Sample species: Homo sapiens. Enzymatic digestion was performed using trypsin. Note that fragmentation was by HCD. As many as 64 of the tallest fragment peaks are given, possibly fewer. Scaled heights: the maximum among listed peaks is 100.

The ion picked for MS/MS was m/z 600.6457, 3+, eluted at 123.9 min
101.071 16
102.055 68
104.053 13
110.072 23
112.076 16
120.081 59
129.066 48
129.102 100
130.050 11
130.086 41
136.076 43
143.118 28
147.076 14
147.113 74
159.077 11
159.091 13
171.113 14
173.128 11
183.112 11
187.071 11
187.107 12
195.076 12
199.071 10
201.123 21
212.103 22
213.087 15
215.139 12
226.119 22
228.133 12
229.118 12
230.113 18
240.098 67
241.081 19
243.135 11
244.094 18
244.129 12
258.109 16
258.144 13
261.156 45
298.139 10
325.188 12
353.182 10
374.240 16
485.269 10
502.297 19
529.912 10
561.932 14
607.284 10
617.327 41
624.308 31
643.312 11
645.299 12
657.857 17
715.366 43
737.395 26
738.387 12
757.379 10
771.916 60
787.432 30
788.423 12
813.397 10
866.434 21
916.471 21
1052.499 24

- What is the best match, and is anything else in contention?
  EQLN(+0.98)RIEEGLDQINK
Confidence: confident

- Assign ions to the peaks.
  129.102 is y1-H2O+, 147.113 is y1+, 102.055 is a1+, 240.098 is b2-H2O+, 771.916 is y13++, 261.156 is y2+, 715.366 is y12++, 130.086 is y1-NH3+, 617.327 is y5+, 624.308 is b5-H2O+, 787.432 is y7+, 143.118 is int. GL-CO, 737.395 is b6-H2O+, 1052.499 is b9-H2O+, 916.471 is y8+, 201.123 is int. LN(+0.98)-CO, 866.434 is b7-H2O+, 241.081 is b2-NH3+, 502.297 is y4+, 244.094 is int. DQ, 230.113 is a2+, 657.857 is y11++, 374.240 is y3+, 258.109 is b2+, 101.071 is immonium Q, 171.113 is int. GL, 229.118 is int. LN(+0.98), 738.387 is b6-NH3+, 228.133 is int. IN, 244.129 is y2-NH3+, 243.135 is y4-NH3++, 159.077 is int. EG-CO, 187.071 is int. EG, 353.182 is b3-H2O+, 485.269 is y4-NH3+

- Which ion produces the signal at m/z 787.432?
  That's y7+ at m/z 787.432, in other words the last 7 residues (GLDQINK), charge 1+.

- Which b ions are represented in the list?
  b2.

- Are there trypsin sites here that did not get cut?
  The count is 1, after R5.

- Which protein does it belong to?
  Synaptosomal-associated protein 23 (SNAP23, O00161), residues 50 to 64.